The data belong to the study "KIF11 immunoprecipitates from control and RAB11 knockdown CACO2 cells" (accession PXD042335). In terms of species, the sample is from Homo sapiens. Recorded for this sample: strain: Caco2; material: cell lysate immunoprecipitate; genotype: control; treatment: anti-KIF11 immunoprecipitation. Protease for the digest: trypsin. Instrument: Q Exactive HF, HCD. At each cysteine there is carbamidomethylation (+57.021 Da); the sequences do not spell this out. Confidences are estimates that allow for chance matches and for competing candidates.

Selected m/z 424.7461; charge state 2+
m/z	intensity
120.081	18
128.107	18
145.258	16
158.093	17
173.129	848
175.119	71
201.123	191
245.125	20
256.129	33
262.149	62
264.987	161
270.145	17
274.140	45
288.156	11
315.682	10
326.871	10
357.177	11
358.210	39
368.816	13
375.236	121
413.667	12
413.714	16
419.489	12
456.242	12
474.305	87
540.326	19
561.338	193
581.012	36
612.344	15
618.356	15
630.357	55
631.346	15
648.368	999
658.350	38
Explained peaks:
mz,ion
175.119,y1
262.149,y2
375.236,y3
474.305,y4
561.338,y5
648.368,y6
201.123,b2
288.156,b3
158.093,y1-NH3
245.125,y2-NH3
358.210,y3-NH3
630.357,y6-H2O
631.346,y6-NH3
315.682,y6-H2O(2+)
270.145,b3-H2O
357.177,b4-H2O
456.242,b5-H2O
173.129,a2
256.129,internal SSV-H2O
274.140,internal SSV
Proposed peptide: SLSSVLSR, probability 99%
Calculated mass: 847.4763 Da
Cleavages seen: 6 of 7
Source protein: Mitochondrial ribosome-associated GTPase 2 (MTG2, Q9H4K7)
Position in protein: 124-131
Taxon: Homo sapiens